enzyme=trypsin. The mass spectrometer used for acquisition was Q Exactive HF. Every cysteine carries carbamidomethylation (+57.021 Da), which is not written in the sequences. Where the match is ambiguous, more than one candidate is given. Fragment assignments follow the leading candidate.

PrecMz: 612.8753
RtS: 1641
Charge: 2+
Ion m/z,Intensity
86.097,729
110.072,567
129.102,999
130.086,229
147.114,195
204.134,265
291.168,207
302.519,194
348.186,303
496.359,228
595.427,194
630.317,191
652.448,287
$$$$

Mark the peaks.
129.102 = y1-H2O, 86.097 = imm. L/I, 348.186 = y4, 652.448 = b6, 204.134 = y2, 130.086 = y1-NH3, 496.359 = b4, 291.168 = y3, 147.114 = y1, 595.427 = b5, 630.317 = y7

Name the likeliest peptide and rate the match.
RLLIVGPQGSGK
Estimated confidence: 0.99

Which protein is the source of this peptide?
Adenylate kinase (adk, A0A147EWC9, Microbacterium testaceum), residues 4 to 15; number of other genes with the same peptide: 2.

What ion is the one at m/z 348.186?
mz=348.186; ion=y4; description=the last 4 residues (GSGK), charge 1+